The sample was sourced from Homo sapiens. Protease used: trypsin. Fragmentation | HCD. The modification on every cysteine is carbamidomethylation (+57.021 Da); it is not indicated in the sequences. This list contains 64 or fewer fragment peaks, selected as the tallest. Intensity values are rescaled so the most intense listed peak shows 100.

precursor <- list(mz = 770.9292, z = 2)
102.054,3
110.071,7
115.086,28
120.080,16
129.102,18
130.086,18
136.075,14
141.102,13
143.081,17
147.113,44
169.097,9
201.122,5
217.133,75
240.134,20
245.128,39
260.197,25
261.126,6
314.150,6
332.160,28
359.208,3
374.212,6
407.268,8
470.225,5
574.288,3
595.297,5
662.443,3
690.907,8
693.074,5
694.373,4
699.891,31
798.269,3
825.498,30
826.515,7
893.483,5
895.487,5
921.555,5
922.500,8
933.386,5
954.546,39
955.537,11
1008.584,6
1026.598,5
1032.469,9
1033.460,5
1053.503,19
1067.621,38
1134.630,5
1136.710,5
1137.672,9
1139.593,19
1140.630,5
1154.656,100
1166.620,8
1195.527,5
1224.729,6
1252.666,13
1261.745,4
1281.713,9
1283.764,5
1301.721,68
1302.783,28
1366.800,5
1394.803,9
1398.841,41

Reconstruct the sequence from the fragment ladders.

The precursor at m/z 770.9292, charge 2+, has a neutral mass of 1539.844 Da.

From a start of water plus a proton (19.018), the y ions read from the C-terminal end:
y1 147.113: +128.095 = K
y2 260.197: +113.084 = L/I
y3 407.268: +147.071 = F
y5 662.443: +255.175 = a gap consistent with R + V
y6 825.498: +163.055 = Y
y7 954.546: +129.048 = E
y8 1067.621: +113.075 = L/I
y9 1154.656: +87.035 = S
y10 1301.721: +147.065 = F
Last y ion to whole peptide (MH+): 239.13 = a gap (residues unknown)

Series: b; read from: N-terminus; start: a proton (1.007):
b2 143.081: +142.074 = maybe A + A
b3 240.134: +97.053 = P

That gives <gap 142.074>PFSLEY<gap 255.175>FLK; these steps do not settle the rest. L = Leu or Ile.

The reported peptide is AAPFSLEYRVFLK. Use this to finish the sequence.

AA accounts for the 142.074 gap (calc. 142.074).
RV accounts for the 255.175 gap (calc. 255.170).
The peptide's calculated mass is 1539.845 Da.

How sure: firm, 99%
Fragment annotation: imm E at 102.054 | a2 at 115.086 | imm F at 120.080 | y1-H2O at 129.102 | y1-NH3 at 130.086 | imm Y at 136.075 | int(AP-CO) at 141.102 | b2 at 143.081 | y1 at 147.113 | int(AP) at 169.097 | int(SL) at 201.122 | int(PF-CO) at 217.133 | b3 at 240.134 | int(PF) at 245.128 | y2 at 260.197 | int(PFS-H2O) at 314.150 | int(PFS) at 332.160 | y3 at 407.268 | int(PFSLE) at 574.288 | y5 at 662.443 | y11++ at 699.891 | y6 at 825.498 | y7 at 954.546 | y8 at 1067.621 | y9 at 1154.656 | y10 at 1301.721